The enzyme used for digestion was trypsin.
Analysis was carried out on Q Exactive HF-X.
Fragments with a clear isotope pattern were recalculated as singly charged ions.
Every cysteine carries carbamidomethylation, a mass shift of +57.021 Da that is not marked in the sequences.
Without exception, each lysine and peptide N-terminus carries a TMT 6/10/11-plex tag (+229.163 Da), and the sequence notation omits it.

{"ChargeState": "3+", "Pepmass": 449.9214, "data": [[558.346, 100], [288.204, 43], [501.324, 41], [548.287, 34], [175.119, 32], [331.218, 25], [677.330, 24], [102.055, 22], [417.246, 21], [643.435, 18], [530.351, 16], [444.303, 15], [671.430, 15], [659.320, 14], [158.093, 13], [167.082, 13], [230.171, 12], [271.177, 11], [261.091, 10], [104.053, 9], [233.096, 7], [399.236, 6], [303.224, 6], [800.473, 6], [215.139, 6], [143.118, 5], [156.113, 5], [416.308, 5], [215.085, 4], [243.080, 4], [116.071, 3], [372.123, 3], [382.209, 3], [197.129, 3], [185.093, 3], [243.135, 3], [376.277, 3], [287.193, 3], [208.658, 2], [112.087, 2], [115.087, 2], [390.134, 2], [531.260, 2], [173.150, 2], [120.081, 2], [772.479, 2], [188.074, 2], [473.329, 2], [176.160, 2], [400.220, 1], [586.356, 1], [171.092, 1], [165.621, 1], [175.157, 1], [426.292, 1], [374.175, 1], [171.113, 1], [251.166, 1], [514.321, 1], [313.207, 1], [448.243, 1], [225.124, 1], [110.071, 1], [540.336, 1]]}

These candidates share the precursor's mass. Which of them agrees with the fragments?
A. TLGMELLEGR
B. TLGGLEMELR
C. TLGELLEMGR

B, peptide TLGGLEMELR.

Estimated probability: 0.99
What each peak is: 102.06: imm E | 104.05: imm M | 112.09: imm R-NH3 | 143.12: internal LG-CO | 158.09: y1-NH3 | 171.11: internal LG | 175.12: y1 | 215.14: internal LE-CO | 225.12: internal LE-H2O | 230.17: whole tag | 233.10: internal EM-CO | 243.08: internal EM-H2O | 243.14: internal LE | 261.09: internal EM | 271.18: y2-NH3 | 288.20: y2 | 303.22: a1 | 331.22: b1 | 372.12: internal EME-H2O | 374.18: internal LEM | 390.13: internal EME | 399.24: y3-H2O | 400.22: y3-NH3 | 416.31: a2 | 417.25: y3 | 426.29: b2-H2O | 444.30: b2 | 473.33: a3 | 501.32: b3 | 530.35: a4 | 531.26: y4-NH3 | 540.34: b4-H2O | 548.29: y4 | 558.35: b4 | 643.44: a5 | 659.32: y5-H2O | 671.43: b5 | 677.33: y5 | 772.48: a6 | 800.47: b6